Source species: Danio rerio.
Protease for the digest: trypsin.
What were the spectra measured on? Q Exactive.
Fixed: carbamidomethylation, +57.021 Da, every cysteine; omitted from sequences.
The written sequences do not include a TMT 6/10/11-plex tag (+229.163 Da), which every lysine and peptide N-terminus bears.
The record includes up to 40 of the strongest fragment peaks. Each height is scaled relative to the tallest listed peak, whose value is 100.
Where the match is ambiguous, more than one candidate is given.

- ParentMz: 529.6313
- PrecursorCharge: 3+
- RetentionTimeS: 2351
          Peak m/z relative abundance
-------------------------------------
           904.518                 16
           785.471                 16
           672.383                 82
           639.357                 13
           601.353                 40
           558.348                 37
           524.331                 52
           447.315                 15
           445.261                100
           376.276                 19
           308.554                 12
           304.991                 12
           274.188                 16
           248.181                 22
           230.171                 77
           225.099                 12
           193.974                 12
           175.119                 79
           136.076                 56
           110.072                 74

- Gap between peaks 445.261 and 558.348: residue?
  Subtraction gives 113.087, which matches the residue mass of leucine or isoleucine (L/I) (113.084).

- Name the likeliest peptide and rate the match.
  TNLNLYDHLVR
ID confidence: 0.99

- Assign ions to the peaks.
  - 110.072: Imm-H
- 136.076: Imm-Y
- 175.119: y1
- 230.171: cleaved tag
- 274.188: y2
- 445.261: b2
- 524.331: y4
- 558.348: b3
- 639.357: y5
- 672.383: b4
- 785.471: b5

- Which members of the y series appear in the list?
  y1, y2, y4 and y5.

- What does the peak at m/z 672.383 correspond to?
  The ion b4 accounts for m/z 672.383: the first 4 residues (TNLN), charge 1+.